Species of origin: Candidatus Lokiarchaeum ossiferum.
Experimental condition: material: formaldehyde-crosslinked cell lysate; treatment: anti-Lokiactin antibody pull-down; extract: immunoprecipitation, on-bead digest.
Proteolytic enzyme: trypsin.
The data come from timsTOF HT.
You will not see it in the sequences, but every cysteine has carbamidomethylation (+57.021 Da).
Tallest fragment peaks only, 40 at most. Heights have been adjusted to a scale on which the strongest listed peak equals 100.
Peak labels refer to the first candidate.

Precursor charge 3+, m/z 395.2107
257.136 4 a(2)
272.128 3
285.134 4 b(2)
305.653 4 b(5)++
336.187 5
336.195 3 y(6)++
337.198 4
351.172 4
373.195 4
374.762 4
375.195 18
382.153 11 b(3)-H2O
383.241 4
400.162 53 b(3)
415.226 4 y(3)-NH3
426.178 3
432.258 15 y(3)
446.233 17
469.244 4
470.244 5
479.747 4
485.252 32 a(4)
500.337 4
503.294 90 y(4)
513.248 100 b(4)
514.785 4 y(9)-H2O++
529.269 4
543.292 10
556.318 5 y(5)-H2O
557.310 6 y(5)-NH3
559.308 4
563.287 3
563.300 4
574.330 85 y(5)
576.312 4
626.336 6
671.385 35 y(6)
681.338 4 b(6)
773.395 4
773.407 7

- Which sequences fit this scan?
  HFDLPAAERK
Chance of being right: 0.99
Could also be: none

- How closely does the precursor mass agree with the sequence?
  A theoretical m/z of 395.2121 puts the error at -3.6 ppm.